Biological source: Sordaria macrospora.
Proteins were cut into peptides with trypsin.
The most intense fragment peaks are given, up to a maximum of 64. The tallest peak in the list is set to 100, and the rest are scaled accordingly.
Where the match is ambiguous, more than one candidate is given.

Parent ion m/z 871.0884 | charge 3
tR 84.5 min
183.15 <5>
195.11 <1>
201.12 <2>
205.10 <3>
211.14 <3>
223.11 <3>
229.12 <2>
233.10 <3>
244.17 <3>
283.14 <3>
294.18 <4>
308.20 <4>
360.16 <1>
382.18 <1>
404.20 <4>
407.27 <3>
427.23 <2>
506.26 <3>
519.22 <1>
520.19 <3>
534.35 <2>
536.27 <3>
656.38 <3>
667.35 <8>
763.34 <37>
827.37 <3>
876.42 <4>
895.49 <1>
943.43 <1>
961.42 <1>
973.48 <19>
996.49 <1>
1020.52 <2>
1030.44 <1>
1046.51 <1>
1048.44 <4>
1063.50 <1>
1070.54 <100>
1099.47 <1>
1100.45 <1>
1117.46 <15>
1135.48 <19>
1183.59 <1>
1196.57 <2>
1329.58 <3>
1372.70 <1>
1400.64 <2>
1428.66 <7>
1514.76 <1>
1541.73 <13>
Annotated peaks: 244.17 = y2+, 404.20 = y3+, 519.22 = y4+, 763.34 = y6+, 382.18 = y6++, 973.48 = y8+, 1070.54 = y9+, 233.10 = b2+, 1048.44 = b9+, 1135.48 = b10+, 1329.58 = b12+, 1428.66 = b13+, 1541.73 = b14+, 1030.44 = b9-H2O+, 1117.46 = b10-H2O+, 205.10 = a2+, 195.11 = int(PP), 201.12 = int(LS), 211.14 = int(LP), 294.18 = int(PPV), 308.20 = int(LPP), 360.16 = int(PFD), 407.27 = int(PPVL), 520.19 = int(PFDC(cam)), 667.35 = int(PPIPFD)
Possible identities:
#1 TMLSEFDHSSPPVLPPIPFDC(cam)PK	0.99
Modifications: carbamidomethylation on C21; Matched intensity: 84%; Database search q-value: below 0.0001; Observed mass: 2610.243 Da